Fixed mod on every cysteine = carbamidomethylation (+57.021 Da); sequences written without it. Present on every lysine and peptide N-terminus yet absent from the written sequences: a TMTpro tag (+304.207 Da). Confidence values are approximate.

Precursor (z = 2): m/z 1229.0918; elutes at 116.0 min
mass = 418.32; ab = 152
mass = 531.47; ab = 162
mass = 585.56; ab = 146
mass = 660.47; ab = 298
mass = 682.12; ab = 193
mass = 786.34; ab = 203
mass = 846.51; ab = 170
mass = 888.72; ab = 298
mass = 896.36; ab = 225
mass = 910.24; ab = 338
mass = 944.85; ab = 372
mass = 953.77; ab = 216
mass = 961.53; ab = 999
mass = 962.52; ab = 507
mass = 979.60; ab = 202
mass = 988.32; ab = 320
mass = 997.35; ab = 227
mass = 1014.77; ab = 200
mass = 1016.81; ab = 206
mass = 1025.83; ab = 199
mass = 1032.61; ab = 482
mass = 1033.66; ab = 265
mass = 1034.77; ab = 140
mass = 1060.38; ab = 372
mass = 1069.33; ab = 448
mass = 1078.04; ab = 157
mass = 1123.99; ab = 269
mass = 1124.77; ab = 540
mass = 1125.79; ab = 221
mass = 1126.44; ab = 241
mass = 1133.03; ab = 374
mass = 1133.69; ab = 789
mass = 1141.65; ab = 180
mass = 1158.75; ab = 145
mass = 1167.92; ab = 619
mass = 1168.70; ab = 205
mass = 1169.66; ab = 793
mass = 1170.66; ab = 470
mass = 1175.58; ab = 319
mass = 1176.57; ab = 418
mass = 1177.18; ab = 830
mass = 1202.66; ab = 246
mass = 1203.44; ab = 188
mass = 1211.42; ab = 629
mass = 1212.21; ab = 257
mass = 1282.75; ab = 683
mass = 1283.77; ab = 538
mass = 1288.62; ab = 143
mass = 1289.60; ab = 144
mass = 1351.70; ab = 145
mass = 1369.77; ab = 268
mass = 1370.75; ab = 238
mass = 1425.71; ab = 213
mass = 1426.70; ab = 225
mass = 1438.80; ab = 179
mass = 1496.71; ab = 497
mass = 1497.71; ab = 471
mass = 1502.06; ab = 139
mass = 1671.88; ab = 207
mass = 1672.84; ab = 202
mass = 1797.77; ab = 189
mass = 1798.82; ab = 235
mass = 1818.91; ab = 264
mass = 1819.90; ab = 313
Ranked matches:
1. LLEGEDAHLSSSQFSSGSQSS [0.99]
Modifications: only the fixed ones
Formula: C96[13C]7H162N26[15N]2O41
Theoretical neutral mass: 2456.1628 Da
Precursor error: +2.5 ppm
Bond coverage: 15 of 20
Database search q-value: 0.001
Precursor neutral mass: 2456.169 Da
Cleavage: one end was not made by the enzyme
Order not shown by the fragments: G4-E5, S11-Q13, S16-S18
Identified fragments:
786.34: y8+
1175.58: y12+
1288.62: y13+ +L
1425.71: y14+ +H
1496.71: y15+ +A
1797.77: y18+ +GED
418.32: b1+ +L
531.47: b2+ +L
660.47: b3+ +E
846.51: b5+ +GE
961.53: b6+ +D
1032.61: b7+ +A
1169.66: b8+ +H
1282.75: b9+ +L
1369.77: b10+ +S
1671.88: b13+ +SSQ
1818.91: b14+ +F
910.24: b14++
953.77: b15++ +S
1069.33: b18++ +SGS
1133.03: b19++ +Q
1176.57: b20++ +S
896.36: y9-H2O+
1351.70: b10-H2O+
1438.80: b11-H2O+
1141.65: a8+
962.52: b6+ isotope
1033.66: b7+ isotope
1170.66: b8+ isotope
1283.77: b9+ isotope
1289.60: y13+ isotope
1370.75: b10+ isotope
1426.70: y14+ isotope
1497.71: y15+ isotope
1672.84: b13+ isotope
1798.82: y18+ isotope
1819.90: b14+ isotope

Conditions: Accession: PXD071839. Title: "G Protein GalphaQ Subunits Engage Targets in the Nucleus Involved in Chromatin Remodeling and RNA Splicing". Organism of origin: Homo sapiens. Recorded for this sample: strain: HEK293A; material: cells; extract: streptavidin pulldown of biotinylated proteins; multiplexed conditions: Galphaq(Q209L)-TurboID, Galphaq(wild type)-TurboID, TurboID-CaaX control. The proteins underwent trypsin digestion. The measurements used Orbitrap Fusion as the mass spectrometer and CID for fragmentation. The fragment scans are low resolution (about ±0.5 m/z).